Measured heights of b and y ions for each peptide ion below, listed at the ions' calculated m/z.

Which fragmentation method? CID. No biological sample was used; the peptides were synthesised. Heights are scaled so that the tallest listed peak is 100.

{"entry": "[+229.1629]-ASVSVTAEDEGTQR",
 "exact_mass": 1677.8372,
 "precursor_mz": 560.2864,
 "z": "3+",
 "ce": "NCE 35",
 "mzs": [175.119, 301.207, 303.178, 353.162, 388.239, 404.225, 417.683, 453.202, 461.247, 487.308, 503.725, 553.260, 574.340, 590.289, 596.776, 646.310, 673.408, 689.826, 705.316, 774.456, 834.359, 845.493, 905.396, 974.536, 1006.444, 1089.562],
 "intensities": [16, 5, 18, 2, 16, 34, 23, 18, 68, 100, 48, 25, 16, 30, 7, 7, 66, 34, 68, 41, 64, 18, 14, 14, 7, 5],
 "ann": ["y1", "b1", "y2", "y6++", "b2", "y3", "y7++", "y8++", "y4", "b3", "y9++", "y10++", "b4", "y5", "y11++", "y12++", "b5", "y13++", "y6", "b6", "y7", "b7", "y8", "b8", "y9", "b9"]}

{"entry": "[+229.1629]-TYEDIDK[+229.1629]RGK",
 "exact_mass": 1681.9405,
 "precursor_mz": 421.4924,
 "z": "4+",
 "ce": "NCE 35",
 "mzs": [239.836, 278.178, 315.873, 331.218, 354.215, 359.250, 360.235, 397.229, 416.764, 451.584, 473.306, 494.281, 512.952, 530.819, 595.341, 623.324, 738.351, 740.414, 966.462],
 "intensities": [23, 2, 47, 8, 50, 100, 7, 3, 9, 1, 24, 31, 1, 61, 8, 19, 23, 1, 7],
 "ann": ["y4+++", "y5+++", "y6+++", "b1", "y7+++", "y4++", "y3", "y8+++", "y5++", "y9+++", "y6++", "b2", "b9+++", "y7++", "y8++", "b3", "b4", "b8++", "b6"]}

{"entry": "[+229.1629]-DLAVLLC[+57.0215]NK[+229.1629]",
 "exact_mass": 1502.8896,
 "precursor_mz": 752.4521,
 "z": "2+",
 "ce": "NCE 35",
 "mzs": [345.197, 376.276, 458.281, 490.319, 529.318, 628.387, 650.349, 741.471, 763.433, 854.555, 876.517, 975.586, 1014.586, 1046.623, 1128.628, 1159.707],
 "intensities": [38, 15, 34, 23, 72, 97, 73, 66, 66, 46, 100, 52, 12, 43, 8, 34],
 "ann": ["b1", "y1", "b2", "y2", "b3", "b4", "y3", "b5", "y4", "b6", "y5", "y6", "b7", "y7", "b8", "y8"]}

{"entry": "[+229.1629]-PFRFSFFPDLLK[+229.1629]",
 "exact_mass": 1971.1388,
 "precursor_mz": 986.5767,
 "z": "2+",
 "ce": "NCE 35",
 "mzs": [376.276, 474.291, 489.360, 506.284, 579.819, 602.444, 628.345, 630.393, 671.884, 685.858, 717.471, 742.400, 749.935, 777.461, 798.942, 814.524, 823.469, 864.493, 961.592, 1011.561, 1108.660, 1158.630, 1195.692, 1255.682, 1342.761, 1370.709, 1483.794, 1596.878, 1645.930],
 "intensities": [29, 2, 11, 18, 2, 72, 2, 5, 2, 12, 4, 7, 3, 3, 1, 28, 6, 5, 9, 4, 3, 23, 4, 5, 6, 100, 7, 21, 2],
 "ann": ["y1", "b2", "y2", "b6++", "b7++", "y3", "b8++", "b3", "y9++", "b9++", "y4", "b10++", "y10++", "b4", "b11++", "y5", "y11++", "b5", "y6", "b6", "y7", "b7", "y8", "b8", "y9", "b9", "b10", "b11", "y11"]}

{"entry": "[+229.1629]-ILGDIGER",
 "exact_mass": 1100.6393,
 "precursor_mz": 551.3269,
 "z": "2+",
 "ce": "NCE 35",
 "mzs": [175.119, 343.254, 361.183, 456.338, 474.267, 513.360, 628.387, 646.315, 741.471, 759.400, 798.492, 927.535],
 "intensities": [5, 7, 1, 6, 100, 2, 97, 4, 6, 11, 4, 14],
 "ann": ["y1", "b1", "y3", "b2", "y4", "b3", "b4", "y6", "b5", "y7", "b6", "b7"]}